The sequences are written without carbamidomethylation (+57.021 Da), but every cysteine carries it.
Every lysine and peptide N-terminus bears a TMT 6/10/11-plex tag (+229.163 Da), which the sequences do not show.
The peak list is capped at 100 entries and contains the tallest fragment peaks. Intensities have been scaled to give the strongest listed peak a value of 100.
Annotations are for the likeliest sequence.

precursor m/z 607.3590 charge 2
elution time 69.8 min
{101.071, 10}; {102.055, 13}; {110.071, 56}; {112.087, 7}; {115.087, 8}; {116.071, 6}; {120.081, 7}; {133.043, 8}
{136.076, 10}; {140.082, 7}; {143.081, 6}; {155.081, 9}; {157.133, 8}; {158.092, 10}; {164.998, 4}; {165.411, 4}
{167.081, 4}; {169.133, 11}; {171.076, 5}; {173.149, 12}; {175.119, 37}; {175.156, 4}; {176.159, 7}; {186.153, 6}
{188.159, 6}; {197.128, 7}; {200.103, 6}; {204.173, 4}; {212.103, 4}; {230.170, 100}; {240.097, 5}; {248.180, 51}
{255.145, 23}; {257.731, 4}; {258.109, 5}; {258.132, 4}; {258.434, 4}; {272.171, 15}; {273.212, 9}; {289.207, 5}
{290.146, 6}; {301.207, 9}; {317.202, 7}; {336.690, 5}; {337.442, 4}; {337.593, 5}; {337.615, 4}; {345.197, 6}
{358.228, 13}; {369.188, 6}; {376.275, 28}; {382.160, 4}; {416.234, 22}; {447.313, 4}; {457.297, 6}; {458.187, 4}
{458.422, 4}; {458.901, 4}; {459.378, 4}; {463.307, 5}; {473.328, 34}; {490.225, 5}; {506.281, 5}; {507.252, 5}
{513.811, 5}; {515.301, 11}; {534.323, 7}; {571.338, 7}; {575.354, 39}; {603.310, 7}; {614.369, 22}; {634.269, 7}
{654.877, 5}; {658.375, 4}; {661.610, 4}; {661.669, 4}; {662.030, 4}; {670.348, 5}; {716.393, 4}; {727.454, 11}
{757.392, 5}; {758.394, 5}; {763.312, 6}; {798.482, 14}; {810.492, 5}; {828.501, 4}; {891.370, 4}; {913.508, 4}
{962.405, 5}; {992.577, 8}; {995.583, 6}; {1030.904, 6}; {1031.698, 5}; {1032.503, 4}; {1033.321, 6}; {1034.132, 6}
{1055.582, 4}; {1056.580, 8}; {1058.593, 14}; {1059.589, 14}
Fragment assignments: y1 at 175.119, y2 at 272.171, y7 at 798.482, y8 at 913.508, b1 at 301.207, b2 at 416.234, b3 at 515.301, b4 at 614.369, b5 at 727.454, b6 at 828.501, y1-NH3 at 158.092, y2-NH3 at 255.145, y3-NH3 at 369.188, b6-H2O at 810.492, a1 at 273.212, immonium R-NH3 at 112.087, tag ion at 230.170
Candidates:
#1 ADVVLTNPR (confidence 99%)
Modified residues: only the fixed ones
Monoisotopic mass: 1212.7029 Da
Precursor mass error: +0.4 ppm
Intensity explained: 31%
Organism: Mus musculus
Residues the ladder does not order: none

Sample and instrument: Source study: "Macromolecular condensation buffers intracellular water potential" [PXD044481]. The biological material was derived from Mus musculus. Experimental condition: material: primary lung fibroblasts; tmt channels: control, hypoosmotic, hyperosmotic, low temperature, high temperature (duplicates) mixed in one run. The sample was digested using trypsin. Acquisition: HCD on Q Exactive.